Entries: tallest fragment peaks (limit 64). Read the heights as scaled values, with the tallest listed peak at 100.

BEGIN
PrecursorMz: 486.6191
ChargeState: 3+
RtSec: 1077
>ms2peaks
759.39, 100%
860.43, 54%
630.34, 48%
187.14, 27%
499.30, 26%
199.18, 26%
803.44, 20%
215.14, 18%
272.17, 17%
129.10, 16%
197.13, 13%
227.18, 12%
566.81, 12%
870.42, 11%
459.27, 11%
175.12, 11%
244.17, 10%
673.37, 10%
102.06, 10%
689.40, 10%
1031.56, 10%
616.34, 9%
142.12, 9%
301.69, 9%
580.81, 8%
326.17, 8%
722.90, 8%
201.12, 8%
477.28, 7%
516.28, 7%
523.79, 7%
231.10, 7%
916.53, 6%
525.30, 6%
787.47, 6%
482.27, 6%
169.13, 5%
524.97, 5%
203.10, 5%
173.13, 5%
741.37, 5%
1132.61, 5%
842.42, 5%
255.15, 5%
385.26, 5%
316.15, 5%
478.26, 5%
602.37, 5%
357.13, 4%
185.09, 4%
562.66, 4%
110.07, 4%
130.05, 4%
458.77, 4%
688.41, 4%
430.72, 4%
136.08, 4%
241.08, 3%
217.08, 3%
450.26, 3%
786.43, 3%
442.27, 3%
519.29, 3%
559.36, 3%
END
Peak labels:
mz,ion
175.12,y1
602.37,y5
689.40,y6
803.44,y7
916.53,y8
458.77,y8^2
1031.56,y9
516.28,y9^2
1132.61,y10
566.81,y10^2
616.34,y11^2
227.18,b2
385.26,y3-NH3
450.26,y8-NH3^2
199.18,a2
316.15,internal VTD
102.06,imm(E)
Candidate: LIVTDINSEAVKR 0.99
Molecular formula: C63H112N18O21
Share of listed intensity explained: 23%
Cleavages seen: 8 of 12
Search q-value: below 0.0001
Protein's organism: Acididesulfobacillus acetoxydans
Observed mass: 1456.835 Da
Residues the ladder does not order: E9-K12
Probable co-eluting peptide: LTEMNLPR, charge 2, m/z 487.26; its peaks: b2 215.14, y2 272.17, y4 499.30, y5 630.34, y6 759.39, y7 860.43

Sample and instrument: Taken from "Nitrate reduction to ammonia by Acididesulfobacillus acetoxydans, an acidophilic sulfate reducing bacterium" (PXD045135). Species: Acididesulfobacillus acetoxydans. Experimental condition: strain: DSM 29876; material: cells; medium: anoxic basal medium with glycerol and yeast extract; time: mid-exponential phase; treatment: nitrate as electron acceptor (20 mM nitrate). The protease here was trypsin. Fragmentation was carried out by HCD, with Orbitrap Exploris 480 as the instrument.